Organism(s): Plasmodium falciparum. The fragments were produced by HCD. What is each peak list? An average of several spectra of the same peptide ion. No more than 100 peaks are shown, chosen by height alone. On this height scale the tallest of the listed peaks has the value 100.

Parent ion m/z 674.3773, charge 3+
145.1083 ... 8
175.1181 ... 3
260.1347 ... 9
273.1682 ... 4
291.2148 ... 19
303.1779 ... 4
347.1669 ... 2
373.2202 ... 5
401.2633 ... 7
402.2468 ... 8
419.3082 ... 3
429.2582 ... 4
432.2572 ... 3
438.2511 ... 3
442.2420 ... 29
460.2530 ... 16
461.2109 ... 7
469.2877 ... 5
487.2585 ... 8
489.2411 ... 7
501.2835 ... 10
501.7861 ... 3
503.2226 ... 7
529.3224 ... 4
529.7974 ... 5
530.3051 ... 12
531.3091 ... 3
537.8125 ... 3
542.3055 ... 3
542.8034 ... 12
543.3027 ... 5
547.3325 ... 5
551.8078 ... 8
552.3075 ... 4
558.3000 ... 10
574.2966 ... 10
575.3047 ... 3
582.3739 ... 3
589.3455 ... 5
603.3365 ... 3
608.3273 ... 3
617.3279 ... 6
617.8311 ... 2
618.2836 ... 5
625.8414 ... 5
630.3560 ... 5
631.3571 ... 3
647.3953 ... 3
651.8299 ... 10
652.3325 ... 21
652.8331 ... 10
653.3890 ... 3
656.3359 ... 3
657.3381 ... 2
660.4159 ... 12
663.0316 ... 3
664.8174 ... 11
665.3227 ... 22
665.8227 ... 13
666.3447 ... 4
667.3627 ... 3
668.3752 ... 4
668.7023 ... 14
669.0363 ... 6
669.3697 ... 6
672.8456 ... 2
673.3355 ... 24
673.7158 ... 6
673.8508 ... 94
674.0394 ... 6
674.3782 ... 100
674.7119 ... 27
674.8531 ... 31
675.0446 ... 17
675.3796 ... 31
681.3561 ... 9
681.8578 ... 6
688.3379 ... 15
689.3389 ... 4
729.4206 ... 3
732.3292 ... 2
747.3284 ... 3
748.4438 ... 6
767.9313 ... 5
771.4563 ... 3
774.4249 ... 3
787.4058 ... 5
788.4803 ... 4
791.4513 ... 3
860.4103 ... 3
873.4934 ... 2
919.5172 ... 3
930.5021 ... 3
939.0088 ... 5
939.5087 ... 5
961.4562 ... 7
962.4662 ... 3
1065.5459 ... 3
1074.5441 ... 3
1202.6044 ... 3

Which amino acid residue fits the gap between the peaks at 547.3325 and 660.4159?
The interval measures 113.0834 and matches leucine or isoleucine (L/I), residue mass 113.0841.

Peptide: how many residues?
It contains 13 residues.

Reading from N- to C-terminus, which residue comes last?
Lysine, written K.

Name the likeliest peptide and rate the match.
(+144.10)-NIDK(+144.10)NQTMQLQQK(+144.10) (secure)

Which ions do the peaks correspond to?
291.21 (y1); 547.33 (y3); 660.42 (y4); 788.48 (y5); 919.52 (y6); 460.25 (y6^2); 767.93 (y10^2); 487.26 (b3); 873.49 (b5); 501.28 (b6^2); 551.81 (b7^2); 617.33 (b8^2); 681.36 (b9^2); 401.26 (y2-H2O); 402.25 (y2-NH3); 529.32 (y3-H2O); 530.31 (y3-NH3); 771.46 (y5-NH3); 542.80 (b7-H2O^2); 608.33 (b8-H2O^2); 668.38 (p-H2O^3); 668.70 (p-NH3^3); 674.38 (p^3); 145.11 (cleaved tag); 501.79 (b6^2 M+1); 531.31 (y3-NH3 M+1); 543.30 (b7-H2O^2 M+1); 552.31 (b7^2 M+1); 617.83 (b8^2 M+1); 669.04 (p-NH3^3 M+1); 669.37 (p-NH3^3 M+2); 674.71 (p^3 M+1); 675.04 (p^3 M+2); 675.38 (p^3 M+3); 681.86 (b9^2 M+1)

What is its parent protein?
Trophozoite exported protein 1 (TEX1, Q6LFN2), residues 740 to 752.

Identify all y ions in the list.
y1, y3, y4, y5, y6 and y10.

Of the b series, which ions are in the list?
b3, b5, b6, b7, b8 and b9.

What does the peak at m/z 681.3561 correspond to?
It is b9^2 at m/z 681.3561: the first 9 residues (NIDKNQTMQ), charge 2+.